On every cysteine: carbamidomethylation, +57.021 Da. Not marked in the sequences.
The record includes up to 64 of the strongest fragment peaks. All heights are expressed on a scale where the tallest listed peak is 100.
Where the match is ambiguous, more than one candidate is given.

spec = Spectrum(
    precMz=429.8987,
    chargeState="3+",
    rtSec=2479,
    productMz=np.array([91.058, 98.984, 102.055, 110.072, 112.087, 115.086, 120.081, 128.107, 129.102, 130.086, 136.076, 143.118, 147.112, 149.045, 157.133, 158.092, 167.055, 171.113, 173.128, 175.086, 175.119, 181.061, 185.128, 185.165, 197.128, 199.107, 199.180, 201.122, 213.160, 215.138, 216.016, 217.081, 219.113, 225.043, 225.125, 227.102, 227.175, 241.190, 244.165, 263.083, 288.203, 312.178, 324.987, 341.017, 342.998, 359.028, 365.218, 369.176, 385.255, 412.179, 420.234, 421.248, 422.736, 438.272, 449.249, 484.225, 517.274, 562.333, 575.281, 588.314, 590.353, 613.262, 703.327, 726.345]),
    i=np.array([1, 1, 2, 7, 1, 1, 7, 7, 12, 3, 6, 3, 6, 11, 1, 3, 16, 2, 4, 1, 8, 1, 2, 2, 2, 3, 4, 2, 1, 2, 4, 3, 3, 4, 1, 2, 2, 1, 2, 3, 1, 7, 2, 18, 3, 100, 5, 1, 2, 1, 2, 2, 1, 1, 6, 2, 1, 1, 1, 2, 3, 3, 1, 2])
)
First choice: [+26.0157]-VSVHIIEGDHR (confidence 35%)
Annotated peaks:
m/z 102.06: immonium E
m/z 110.07: immonium H
m/z 112.09: immonium R-NH3
m/z 158.09: y1-NH3
m/z 175.12: y1
m/z 185.13: a2
m/z 225.13: b4++
m/z 312.18: y2
m/z 449.25: b4
m/z 484.23: y4
m/z 562.33: b5
m/z 613.26: y5
m/z 726.35: y6

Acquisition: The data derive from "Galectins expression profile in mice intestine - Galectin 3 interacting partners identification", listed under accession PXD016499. Sample species: Mus musculus. Experimental condition: strain: C57BL/6; material: jejunum enterocytes. Digestion: trypsin. The fragments were produced by HCD.